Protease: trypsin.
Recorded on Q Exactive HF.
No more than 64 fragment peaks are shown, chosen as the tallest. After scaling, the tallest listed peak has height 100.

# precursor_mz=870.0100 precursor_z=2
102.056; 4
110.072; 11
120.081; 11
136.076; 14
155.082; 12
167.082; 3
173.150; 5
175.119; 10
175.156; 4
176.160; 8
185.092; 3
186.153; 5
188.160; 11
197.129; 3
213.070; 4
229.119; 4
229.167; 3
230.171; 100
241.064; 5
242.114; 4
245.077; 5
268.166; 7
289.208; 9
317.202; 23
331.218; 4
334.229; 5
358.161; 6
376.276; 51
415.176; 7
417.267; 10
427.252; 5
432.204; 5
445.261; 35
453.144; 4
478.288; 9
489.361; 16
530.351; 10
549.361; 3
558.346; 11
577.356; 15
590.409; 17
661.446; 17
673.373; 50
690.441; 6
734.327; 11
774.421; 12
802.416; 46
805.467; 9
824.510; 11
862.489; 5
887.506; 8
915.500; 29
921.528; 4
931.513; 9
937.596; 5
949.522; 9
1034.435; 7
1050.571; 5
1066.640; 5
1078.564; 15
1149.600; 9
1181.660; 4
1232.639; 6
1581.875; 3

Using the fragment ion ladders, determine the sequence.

A precursor at m/z 870.0100 with charge 2+ means a neutral mass of 1738.005 Da.

Take water plus a proton (19.018) as the start and read the y series from the C-terminus:
y1 376.276: +357.258 = K(+229.16)
y2 489.361: +113.085 = L/I
y3 590.409: +101.048 = T
y4 661.446: +71.037 = A
y5 824.510: +163.064 = Y
y6 937.596: +113.086 = L/I
y7 1066.640: +129.044 = E
y8 1181.660: +115.020 = D
Gap between the last y ion and the whole peptide (MH+): 557.35 = an unresolved gap

Stepping through the b ions from the N-terminus, beginning from a proton (1.007):
b1 317.202: +316.195 = S with the terminal +229.16
b2 445.261: +128.059 = Q
b3 558.346: +113.085 = L/I
b4 673.373: +115.027 = D
b5 802.416: +129.043 = E
b6 915.500: +113.084 = L/I
b7 1078.564: +163.064 = Y
b8 1149.600: +71.036 = A
Between the last b ion and the whole peptide (MH+ - H2O): 571.40 = an unresolved gap

It matches [TMT6plex]-SQIDELYATIK[TMT6plex], which is 1737.992 Da by calculation. The mass differences alone cannot distinguish L from I.

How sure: confident
Matched peaks: imm E = 102.06, imm Y = 136.08, int ID = 229.12, whole tag = 230.17, int DE = 245.08, a1 = 289.21, b1 = 317.20, int IDE = 358.16, y1 = 376.28, a2 = 417.27, b2-H2O = 427.25, b2 = 445.26, y2 = 489.36, a3 = 530.35, b3 = 558.35, y3 = 590.41, y4 = 661.45, b4 = 673.37, a5 = 774.42, b5 = 802.42, y5 = 824.51, a6 = 887.51, b6 = 915.50, y6 = 937.60, a7 = 1050.57, y7 = 1066.64, b7 = 1078.56, b8 = 1149.60, y8 = 1181.66, b9-H2O = 1232.64